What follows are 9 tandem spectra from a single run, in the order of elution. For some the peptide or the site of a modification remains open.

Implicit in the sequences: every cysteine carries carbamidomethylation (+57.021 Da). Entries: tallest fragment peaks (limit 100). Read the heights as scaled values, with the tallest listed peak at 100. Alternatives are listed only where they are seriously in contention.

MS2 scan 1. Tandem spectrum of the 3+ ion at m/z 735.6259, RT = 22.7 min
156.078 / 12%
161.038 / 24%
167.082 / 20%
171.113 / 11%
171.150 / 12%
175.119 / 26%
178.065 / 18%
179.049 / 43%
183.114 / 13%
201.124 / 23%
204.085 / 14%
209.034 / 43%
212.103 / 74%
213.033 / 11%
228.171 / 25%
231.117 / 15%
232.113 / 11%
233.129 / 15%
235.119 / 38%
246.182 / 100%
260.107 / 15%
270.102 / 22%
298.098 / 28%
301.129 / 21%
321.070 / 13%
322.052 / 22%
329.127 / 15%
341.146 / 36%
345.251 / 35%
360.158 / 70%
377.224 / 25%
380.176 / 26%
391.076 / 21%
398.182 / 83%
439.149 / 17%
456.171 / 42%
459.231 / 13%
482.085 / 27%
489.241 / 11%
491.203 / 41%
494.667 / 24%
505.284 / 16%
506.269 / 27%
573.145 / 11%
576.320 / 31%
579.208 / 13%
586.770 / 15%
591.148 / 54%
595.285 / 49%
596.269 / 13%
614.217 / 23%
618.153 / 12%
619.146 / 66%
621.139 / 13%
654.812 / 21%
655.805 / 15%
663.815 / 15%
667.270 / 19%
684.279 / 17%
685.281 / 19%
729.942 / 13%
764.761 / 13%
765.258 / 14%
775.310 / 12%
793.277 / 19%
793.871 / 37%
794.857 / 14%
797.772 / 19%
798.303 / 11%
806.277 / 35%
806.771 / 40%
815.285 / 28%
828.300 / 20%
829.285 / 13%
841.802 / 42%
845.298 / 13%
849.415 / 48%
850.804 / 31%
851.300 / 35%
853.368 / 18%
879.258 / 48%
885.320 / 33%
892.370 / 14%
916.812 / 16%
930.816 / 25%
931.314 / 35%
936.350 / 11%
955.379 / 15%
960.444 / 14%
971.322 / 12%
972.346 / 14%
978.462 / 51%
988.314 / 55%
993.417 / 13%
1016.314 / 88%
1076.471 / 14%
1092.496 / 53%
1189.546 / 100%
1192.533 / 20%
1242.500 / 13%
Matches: none found

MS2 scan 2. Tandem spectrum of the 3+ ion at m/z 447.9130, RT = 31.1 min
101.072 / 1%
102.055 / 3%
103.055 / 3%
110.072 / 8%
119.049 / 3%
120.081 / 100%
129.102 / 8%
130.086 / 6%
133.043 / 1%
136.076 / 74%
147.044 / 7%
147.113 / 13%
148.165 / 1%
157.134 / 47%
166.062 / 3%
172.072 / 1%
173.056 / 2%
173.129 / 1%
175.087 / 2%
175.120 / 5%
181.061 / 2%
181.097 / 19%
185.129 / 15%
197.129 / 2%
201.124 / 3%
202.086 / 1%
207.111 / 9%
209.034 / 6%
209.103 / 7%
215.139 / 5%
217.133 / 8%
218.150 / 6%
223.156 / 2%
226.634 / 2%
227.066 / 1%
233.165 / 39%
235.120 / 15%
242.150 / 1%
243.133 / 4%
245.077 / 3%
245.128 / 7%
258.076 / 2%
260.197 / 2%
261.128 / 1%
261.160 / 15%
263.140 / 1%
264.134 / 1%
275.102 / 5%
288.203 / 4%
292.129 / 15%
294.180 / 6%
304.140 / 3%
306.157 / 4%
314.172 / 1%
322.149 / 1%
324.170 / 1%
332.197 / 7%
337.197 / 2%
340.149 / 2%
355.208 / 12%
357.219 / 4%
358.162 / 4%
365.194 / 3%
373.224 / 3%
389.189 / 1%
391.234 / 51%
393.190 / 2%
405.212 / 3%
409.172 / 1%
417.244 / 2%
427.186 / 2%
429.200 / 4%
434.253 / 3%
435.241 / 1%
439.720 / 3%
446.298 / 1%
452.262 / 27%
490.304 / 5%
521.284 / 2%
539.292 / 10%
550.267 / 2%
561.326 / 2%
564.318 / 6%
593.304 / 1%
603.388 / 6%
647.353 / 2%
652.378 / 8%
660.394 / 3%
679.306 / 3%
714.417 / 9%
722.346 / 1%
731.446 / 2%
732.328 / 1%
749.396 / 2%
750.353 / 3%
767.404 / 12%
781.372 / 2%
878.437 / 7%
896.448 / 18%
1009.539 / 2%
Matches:
#1 FLAIEDLSPHAK at M+1, probability 99%
Bonds covered: 10 of 11
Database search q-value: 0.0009
Fragment matches: E immonium (102.06), H immonium (110.07), F immonium (120.08), y1-H2O (129.10), y1-NH3 (130.09), y1 (147.11), y2-NH3 (201.12), y2 (218.15), y4++ (226.63), a2 (233.17), b2 (261.16), int(SPH-H2O) (304.14), int(PHA) (306.16), int(AIE) (314.17), int(SPH) (322.15), b3 (332.20), y3-H2O (337.20), int(IED-H2O) (340.15), y3 (355.21), int(IED) (358.16), int(SPHA) (393.19), int(AIED) (429.20), y4-H2O (434.25), y8-H2O++ (439.72), y4 (452.26), y5-H2O (521.28), y5 (539.29), y6 (652.38), y7-H2O (749.40), y7 (767.40), y8-H2O (878.44), y8 (896.45), y9 (1009.54)

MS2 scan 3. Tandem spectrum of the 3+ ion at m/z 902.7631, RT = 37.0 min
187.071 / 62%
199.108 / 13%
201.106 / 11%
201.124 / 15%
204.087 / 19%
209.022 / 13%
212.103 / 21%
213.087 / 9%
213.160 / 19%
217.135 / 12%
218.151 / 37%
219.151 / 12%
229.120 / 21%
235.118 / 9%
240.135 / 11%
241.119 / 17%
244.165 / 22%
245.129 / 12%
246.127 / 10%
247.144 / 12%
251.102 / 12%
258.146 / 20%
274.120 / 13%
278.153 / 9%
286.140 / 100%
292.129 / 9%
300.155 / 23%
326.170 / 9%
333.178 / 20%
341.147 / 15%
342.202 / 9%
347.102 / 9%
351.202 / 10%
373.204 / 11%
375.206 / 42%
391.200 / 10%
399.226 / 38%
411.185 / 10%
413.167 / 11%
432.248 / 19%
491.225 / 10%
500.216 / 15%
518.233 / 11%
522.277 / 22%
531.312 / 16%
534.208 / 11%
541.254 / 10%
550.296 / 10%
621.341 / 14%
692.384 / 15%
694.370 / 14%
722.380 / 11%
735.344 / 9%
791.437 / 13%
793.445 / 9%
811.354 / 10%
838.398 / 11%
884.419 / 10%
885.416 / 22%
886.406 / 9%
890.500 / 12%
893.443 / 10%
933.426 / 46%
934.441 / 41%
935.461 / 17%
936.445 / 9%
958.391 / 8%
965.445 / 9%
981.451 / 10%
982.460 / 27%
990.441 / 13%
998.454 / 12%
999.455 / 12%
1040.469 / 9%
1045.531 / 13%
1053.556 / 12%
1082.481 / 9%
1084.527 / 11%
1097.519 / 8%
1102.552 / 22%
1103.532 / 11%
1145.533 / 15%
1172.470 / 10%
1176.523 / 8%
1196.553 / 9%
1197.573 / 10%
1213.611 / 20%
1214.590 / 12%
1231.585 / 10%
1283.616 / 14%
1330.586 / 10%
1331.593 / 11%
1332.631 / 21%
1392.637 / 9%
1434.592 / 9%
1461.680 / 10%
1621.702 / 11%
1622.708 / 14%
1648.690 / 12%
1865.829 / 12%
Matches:
#1 DAVLVEVNPFCETEGHDVYVVDAK at M+1, probability 90%
#2 DAVLVEVN(+0.98)PFCETEGHDVYVVDAK, probability 10%
The 1 Da shift has two readings: isotope or deamidation.
Bonds covered: 17 of 23
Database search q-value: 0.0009
Protein: Succinate-CoA ligase subunit beta (M514_27026, A0A085MUB0)
Protein positions: 1015-1038
Taxon: Trichuris suis
Fragment matches for the first candidate: b2 (187.07), y2-NH3 (201.12), y2 (218.15), a3 (258.15), b3 (286.14), y3 (333.18), int(LVE) (342.20), b4 (399.23), y4 (432.25), y5 (531.31), y6 (694.37), y7 (793.45), y14++ (811.35), y16++ (933.43), y17-H2O++ (981.45), y17++ (990.44), y9 (1045.53), y10-H2O (1084.53), y10 (1102.55), y20-NH3++ (1145.53), y11-NH3 (1214.59), y11 (1231.59), y12 (1332.63), y13 (1461.68), y14 (1621.70), y14 isotope (1622.71), y16 (1865.83)

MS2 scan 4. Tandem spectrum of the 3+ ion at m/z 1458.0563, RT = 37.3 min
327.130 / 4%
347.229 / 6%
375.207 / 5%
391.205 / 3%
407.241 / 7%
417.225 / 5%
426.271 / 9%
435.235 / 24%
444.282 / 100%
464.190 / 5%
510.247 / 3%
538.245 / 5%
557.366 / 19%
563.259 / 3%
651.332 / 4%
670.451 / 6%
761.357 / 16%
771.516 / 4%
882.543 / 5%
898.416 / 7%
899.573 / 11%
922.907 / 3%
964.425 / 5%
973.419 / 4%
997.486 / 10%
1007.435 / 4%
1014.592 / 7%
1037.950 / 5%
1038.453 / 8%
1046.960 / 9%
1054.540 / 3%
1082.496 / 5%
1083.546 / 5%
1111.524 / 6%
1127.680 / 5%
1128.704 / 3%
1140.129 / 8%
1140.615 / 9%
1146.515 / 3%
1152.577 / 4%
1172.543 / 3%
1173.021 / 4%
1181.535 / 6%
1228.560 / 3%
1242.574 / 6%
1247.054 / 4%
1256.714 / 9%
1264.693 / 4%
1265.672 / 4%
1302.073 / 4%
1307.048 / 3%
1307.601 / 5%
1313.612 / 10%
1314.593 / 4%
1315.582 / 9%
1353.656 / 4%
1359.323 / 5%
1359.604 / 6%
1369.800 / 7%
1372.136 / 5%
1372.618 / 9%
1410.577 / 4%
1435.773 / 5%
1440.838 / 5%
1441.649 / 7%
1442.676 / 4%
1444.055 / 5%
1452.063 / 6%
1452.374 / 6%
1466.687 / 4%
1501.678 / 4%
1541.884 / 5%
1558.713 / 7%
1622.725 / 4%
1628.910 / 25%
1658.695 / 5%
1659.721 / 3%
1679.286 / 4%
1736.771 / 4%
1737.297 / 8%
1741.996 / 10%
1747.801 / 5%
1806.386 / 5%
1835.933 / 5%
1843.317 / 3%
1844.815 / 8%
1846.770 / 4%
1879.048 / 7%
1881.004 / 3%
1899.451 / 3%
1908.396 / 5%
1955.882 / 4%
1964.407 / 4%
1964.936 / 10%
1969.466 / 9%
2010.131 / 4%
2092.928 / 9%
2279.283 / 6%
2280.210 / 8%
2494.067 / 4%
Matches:
#1 TPVHPNDHVNMAQSSNDTFPTAMHISTAIEIDQTLLPSLK at M+1, probability 99%
Bonds covered: 26 of 39
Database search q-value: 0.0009
Fragment matches: int(PND) (327.13), y3 (347.23), a4 (407.24), b4-H2O (417.23), y4-H2O (426.27), b4 (435.24), y4 (444.28), int(HPND) (464.19), int(PTAMH) (538.25), y5 (557.37), int(PNDHV) (563.26), int(PTAMHI) (651.33), y6 (670.45), b7 (761.36), y8-NH3 (882.54), b8 (898.42), y8 (899.57), b17++ (922.91), b18-H2O++ (964.43), b18++ (973.42), b9 (997.49), y9 (1014.59), b19-H2O++ (1037.95), b19-NH3++ (1038.45), b19++ (1046.96), b10 (1111.52), y10 (1127.68), y21++ (1140.13), b22-H2O++ (1172.54), b22-NH3++ (1173.02), b22++ (1181.54), b11 (1242.57), b23++ (1247.05), y11 (1256.71), b24-NH3++ (1307.05), b12 (1313.61), b24++ (1315.58), y12 (1369.80), b25++ (1372.14), y13 (1440.84), b13 (1441.65), p-NH3+++ (1452.06), b28++ (1501.68), y14 (1541.88), b30++ (1622.73), y15 (1628.91), b31++ (1679.29), b32++ (1736.77), y16 (1742.00), b17 (1844.82), y17 (1879.05), b36++ (1964.41), y18 (2010.13), b19 (2092.93)

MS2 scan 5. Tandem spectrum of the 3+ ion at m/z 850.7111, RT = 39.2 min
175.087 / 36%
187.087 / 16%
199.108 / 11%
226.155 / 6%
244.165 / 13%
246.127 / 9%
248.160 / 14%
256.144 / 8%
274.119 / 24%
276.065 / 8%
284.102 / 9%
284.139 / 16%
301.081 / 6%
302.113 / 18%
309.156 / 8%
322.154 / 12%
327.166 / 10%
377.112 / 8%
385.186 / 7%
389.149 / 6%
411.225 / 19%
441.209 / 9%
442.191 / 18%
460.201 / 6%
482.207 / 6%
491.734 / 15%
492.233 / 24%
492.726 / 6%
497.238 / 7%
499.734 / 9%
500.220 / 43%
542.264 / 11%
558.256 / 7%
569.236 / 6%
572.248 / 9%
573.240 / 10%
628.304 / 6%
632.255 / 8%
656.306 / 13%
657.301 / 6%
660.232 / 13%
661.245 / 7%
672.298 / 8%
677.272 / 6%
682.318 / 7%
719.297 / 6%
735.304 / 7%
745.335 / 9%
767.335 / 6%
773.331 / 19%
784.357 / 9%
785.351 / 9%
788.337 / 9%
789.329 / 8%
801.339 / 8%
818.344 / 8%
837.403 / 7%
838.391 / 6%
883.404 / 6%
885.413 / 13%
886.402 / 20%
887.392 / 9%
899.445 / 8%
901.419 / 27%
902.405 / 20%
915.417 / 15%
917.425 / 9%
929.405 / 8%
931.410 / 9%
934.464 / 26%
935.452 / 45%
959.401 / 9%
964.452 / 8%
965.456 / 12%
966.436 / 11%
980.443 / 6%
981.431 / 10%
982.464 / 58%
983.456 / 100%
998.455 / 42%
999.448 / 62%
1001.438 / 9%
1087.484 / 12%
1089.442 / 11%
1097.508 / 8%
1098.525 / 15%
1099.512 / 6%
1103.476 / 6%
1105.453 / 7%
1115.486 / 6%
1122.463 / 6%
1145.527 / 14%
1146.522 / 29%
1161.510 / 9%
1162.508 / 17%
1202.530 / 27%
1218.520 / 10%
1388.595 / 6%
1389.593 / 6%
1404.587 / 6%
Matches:
#1 DWKPWTDCLWYP(+15.99)TQ(+0.98)NMYTK, probability 60%
#2 DWKPWTDCLWYPTQ(+0.98)NM(+15.99)YTK, probability 25%
#3 DWKPWTDCLWYPTQNM(+15.99)YTK at M+1, probability 10%
Fragment matches for the first candidate: y2 (248.16), a2 (274.12), b2-H2O (284.10), b2 (302.11), int(TDC) (377.11), int(PWT) (385.19), int(DCL) (389.15), y3 (411.23), int(CLW) (460.20), y8++ (500.22), y4 (542.26), y9-NH3++ (573.24), y5 (656.31), y6-H2O (767.34), int(PWTDCL) (773.33), y6 (785.35), b13++ (883.40), y7 (886.40), a7 (901.42), b7 (929.41), y8-H2O (981.43), y8 (999.45), b8 (1089.44), y9 (1162.51), b9 (1202.53), b10 (1388.60), b10 isotope (1389.59)

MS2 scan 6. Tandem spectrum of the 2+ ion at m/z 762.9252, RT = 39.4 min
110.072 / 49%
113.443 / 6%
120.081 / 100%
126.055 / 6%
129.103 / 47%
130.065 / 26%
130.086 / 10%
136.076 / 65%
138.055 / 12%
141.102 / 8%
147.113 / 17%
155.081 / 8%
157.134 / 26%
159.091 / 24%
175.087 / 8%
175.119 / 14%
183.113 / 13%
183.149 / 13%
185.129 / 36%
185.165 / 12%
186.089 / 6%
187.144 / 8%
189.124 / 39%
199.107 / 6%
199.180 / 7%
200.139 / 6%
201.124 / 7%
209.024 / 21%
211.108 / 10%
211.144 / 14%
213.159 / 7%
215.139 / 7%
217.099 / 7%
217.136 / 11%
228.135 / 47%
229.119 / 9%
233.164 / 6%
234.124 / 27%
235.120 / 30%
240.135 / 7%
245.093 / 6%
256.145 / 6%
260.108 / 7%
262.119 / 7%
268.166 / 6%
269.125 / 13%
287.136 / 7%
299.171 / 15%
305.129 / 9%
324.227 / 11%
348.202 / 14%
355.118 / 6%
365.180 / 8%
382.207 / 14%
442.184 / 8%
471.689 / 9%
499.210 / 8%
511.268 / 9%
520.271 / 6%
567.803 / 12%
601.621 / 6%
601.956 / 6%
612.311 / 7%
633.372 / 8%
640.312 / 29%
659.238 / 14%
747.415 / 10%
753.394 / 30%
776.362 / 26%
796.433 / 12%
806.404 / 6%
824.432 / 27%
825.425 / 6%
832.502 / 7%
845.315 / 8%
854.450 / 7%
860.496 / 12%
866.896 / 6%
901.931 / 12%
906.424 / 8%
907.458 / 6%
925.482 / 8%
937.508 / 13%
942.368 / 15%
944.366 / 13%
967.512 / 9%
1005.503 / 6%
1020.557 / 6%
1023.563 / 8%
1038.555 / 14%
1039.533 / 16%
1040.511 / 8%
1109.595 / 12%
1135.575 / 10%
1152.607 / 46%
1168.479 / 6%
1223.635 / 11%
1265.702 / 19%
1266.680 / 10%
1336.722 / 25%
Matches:
#1 INATLPHLYELALG, probability 99%
Precursor mass error: +0.7 ppm
Bonds covered: 7 of 13
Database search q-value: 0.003
Fragment matches: H immonium (110.07), Y immonium (136.08), y2 (189.12), a2 (200.14), b2-NH3 (211.11), b2 (228.14), int(NAT-H2O) (269.13), int(NAT) (287.14), b3 (299.17), int(LPH) (348.20), b4-H2O (382.21), int(PHLY) (511.27), b10-H2O++ (567.80), int(PHLYE) (640.31), b7 (747.42), int(PHLYEL) (753.39), a8 (832.50), b8 (860.50), b9 (1023.56), b10-NH3 (1135.58), b10 (1152.61), b12 (1336.72)

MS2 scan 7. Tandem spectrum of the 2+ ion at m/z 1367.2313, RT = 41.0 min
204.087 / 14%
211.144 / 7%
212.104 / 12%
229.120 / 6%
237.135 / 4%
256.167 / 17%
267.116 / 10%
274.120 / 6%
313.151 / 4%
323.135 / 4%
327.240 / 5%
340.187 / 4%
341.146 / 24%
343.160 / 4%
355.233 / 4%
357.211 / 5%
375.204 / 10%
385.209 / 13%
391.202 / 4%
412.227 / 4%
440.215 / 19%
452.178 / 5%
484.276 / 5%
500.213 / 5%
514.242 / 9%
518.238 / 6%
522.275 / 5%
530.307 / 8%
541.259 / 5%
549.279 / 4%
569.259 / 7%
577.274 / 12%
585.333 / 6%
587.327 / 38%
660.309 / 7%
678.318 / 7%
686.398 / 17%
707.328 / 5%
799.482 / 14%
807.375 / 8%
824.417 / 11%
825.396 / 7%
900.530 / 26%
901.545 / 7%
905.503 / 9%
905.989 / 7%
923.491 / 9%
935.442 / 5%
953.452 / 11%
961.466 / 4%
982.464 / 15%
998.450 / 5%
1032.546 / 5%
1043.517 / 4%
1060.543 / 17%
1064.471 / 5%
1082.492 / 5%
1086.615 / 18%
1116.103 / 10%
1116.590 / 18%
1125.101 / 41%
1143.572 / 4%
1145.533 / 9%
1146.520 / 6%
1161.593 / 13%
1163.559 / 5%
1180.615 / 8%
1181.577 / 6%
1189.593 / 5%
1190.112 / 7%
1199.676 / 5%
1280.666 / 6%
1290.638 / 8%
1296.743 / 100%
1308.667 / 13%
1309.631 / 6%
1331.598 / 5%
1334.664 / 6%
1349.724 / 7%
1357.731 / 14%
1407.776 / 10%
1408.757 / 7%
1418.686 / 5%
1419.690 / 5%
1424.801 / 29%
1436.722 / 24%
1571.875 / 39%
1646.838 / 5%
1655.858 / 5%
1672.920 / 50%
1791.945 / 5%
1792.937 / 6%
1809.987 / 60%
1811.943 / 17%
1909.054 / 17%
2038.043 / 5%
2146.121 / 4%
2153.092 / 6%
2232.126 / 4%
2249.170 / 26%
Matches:
#1 VGVVEPNEVHTFQPLWTLVGGGLQR at M+1, probability 99%
Bonds covered: 16 of 24
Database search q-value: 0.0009
Protein: Sulfide:quinone oxidoreductase, mitochondrial (M514_10751, A0A085MTY7)
Protein positions: 74-98
Taxon: Trichuris suis
Fragment matches: int(PL) (211.14), int(PN) (212.10), int(VE) (229.12), int(VH) (237.14), b3 (256.17), int(EPN-H2O) (323.14), a4 (327.24), int(EPN) (341.15), int(NEV) (343.16), b4 (355.23), int(GVVE) (385.21), int(VEPN) (440.22), b5 (484.28), int(HTFQ) (514.24), y5 (530.31), int(PNEVH) (577.27), y6 (587.33), int(PNEVHT) (678.32), y7 (686.40), y8 (799.48), b8 (824.42), y9 (900.53), y16++ (905.50), b9 (923.49), a10 (1032.55), b10-NH3 (1043.52), b10 (1060.54), y10 (1086.62), y20-H2O++ (1116.10), y20-NH3++ (1116.59), y20++ (1125.10), b11-H2O (1143.57), b11 (1161.59), y21-H2O++ (1180.62), y11 (1199.68), a12 (1280.67), b12-H2O (1290.64), y12 (1296.74), b12 (1308.67), p-H2O++ (1357.73), y13-NH3 (1407.78), b13-NH3 (1419.69), y13 (1424.80), b13 (1436.72), y14 (1571.88), b15 (1646.84), y15 (1672.92), y16-H2O (1791.95), y16-NH3 (1792.94), y16 (1809.99), y17 (1909.05), b19 (2146.12), y20 (2249.17)

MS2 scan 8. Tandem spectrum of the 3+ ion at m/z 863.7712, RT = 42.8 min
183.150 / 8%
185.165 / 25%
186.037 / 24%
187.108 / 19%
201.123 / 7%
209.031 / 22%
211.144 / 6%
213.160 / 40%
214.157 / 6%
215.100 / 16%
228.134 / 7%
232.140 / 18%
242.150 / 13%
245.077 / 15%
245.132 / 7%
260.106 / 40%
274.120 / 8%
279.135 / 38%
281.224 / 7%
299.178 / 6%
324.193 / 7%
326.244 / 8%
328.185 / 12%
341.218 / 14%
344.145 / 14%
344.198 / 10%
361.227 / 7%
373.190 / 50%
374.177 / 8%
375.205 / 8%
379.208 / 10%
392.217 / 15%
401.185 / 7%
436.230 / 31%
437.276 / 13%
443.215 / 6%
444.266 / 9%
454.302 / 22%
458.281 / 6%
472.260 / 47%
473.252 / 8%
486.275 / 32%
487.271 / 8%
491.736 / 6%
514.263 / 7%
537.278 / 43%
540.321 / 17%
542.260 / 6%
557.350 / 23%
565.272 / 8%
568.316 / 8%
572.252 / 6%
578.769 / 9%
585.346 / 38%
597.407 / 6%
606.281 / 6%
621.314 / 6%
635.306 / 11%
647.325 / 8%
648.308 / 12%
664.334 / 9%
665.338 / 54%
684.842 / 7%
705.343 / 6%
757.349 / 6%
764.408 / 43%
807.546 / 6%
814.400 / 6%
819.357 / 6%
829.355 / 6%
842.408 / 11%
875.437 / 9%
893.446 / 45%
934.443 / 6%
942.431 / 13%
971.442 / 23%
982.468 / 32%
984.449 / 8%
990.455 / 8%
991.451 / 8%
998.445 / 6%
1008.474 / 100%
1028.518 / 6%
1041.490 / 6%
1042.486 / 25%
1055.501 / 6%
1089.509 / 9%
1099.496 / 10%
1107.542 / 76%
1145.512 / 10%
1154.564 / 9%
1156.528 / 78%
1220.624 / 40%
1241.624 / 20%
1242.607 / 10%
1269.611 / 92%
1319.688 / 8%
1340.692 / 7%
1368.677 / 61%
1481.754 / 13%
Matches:
#1 DVIDYVHEAGGLVIVDEVQTGFGR at M+1, probability 99%
Bonds covered: 21 of 23
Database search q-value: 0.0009
Protein: Uncharacterized protein (M513_04300, A0A085NQJ2)
Protein positions: 635-658
Taxon: Trichuris suis
Fragment matches: int(VI-CO) (185.17), a2 (187.11), int(VI) (213.16), b2 (215.10), int(VQ) (228.13), y2 (232.14), int(DE) (245.08), int(LVI) (326.24), b3 (328.19), int(VDE) (344.15), y3 (379.21), y4 (436.23), b4 (443.22), y5 (537.28), b11++ (578.77), b5 (606.28), b12++ (635.31), y6-H2O (647.33), y6-NH3 (648.31), y6 (665.34), b13++ (684.84), b6 (705.34), y7 (764.41), b7 (842.41), y8-H2O (875.44), y8 (893.45), b8 (971.44), y9-H2O (990.46), y9-NH3 (991.45), y9 (1008.47), b9 (1042.49), b10 (1099.50), y10 (1107.54), b11 (1156.53), y11 (1220.62), b12 (1269.61), y12 (1319.69), b13 (1368.68), b14 (1481.75)

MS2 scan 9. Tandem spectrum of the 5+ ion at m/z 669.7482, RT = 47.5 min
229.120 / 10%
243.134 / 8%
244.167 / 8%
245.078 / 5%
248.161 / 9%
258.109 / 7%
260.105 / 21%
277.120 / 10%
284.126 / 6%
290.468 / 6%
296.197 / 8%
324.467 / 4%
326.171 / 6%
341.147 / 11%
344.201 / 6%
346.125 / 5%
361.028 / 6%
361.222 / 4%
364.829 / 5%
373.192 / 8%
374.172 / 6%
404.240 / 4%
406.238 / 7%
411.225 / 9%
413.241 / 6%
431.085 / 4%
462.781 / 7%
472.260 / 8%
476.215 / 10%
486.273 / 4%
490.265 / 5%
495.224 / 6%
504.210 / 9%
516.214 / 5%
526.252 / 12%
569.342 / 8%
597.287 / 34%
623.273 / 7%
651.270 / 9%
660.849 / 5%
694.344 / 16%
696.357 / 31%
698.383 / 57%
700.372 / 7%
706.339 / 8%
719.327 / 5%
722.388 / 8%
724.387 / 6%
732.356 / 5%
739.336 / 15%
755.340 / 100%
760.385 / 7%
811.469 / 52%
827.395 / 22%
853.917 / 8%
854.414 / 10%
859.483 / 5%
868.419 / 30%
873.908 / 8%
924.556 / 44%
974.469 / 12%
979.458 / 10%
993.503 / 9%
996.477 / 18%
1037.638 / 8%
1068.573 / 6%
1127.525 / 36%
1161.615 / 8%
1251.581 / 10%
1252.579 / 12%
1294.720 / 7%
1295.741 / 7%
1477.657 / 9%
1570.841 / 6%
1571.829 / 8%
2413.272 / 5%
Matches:
#1 RDLLAEILLEGAFEPVVPEGGYFMVADYTK at M+2, probability 99%
Bonds covered: 15 of 29
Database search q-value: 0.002
Fragment matches: y2 (248.16), int(EGA) (258.11), int(PEG) (284.13), int(PVV) (296.20), int(EPV) (326.17), int(PEGG) (341.15), int(FEP) (374.17), b7++ (406.24), y3 (411.23), int(DLLA) (413.24), b8++ (462.78), int(PEGGY) (504.21), y4 (526.25), b5 (569.34), y5 (597.29), y6 (696.36), b6 (698.38), y13++ (739.34), b7 (811.47), y7 (827.40), b8 (924.56), y8 (974.47), b9 (1037.64), y11 (1251.58), y11 isotope (1252.58), y13 (1477.66), b14 (1570.84)

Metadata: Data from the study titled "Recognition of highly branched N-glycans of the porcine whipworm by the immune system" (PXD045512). Sampled organism(s): Trichuris suis. The study characterises N-glycans of the porcine whipworm Trichuris suis and tests their recognition by lectins, C-reactive protein and infected pig sera using a natural glycan microarray. The deposited LC-MS/MS run is a proteomic identification of a selected SDS-PAGE gel band from worm material. Digest: trypsin. Which instrument? Q Exactive.